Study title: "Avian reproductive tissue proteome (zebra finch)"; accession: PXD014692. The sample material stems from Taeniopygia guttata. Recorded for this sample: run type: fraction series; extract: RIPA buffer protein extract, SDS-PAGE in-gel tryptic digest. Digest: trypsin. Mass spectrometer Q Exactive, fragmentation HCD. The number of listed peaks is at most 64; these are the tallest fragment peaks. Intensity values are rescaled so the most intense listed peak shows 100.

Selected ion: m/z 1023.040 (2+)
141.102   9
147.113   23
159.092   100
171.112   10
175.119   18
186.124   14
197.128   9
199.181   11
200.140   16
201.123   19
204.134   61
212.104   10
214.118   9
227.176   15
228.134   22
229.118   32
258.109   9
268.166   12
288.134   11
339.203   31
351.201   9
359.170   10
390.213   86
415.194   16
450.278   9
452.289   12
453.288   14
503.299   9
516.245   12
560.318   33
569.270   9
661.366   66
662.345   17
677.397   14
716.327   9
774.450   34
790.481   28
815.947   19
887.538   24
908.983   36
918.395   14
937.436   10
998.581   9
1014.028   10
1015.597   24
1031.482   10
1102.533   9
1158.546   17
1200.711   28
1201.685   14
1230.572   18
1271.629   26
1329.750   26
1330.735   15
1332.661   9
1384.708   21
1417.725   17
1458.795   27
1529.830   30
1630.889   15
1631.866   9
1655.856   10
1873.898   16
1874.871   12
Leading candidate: VQWTAEEK[+58.0055]QLITGLWGK
Assignment confidence: 75%
Close rivals: something unlisted (25%)
Precursor neutral mass: 2044.065 Da
Labelled peaks: 147.11 (y1), 159.09 (W immonium), 171.11 (internal GL), 186.12 (y2-18), 199.18 (internal LI-28), 200.14 (a2), 204.13 (y2), 227.18 (internal LI), 228.13 (b2), 288.13 (internal WT), 359.17 (internal WTA), 390.21 (y3), 503.30 (y4), 560.32 (y5), 569.27 (b5-17), 661.37 (y6), 774.45 (y7), 887.54 (y8), 1014.03 (prec-18^2), 1015.60 (y9), 1158.55 (b9), 1201.69 (y10), 1271.63 (b10), 1330.74 (y11), 1384.71 (b11), 1631.87 (y14), 1655.86 (b14)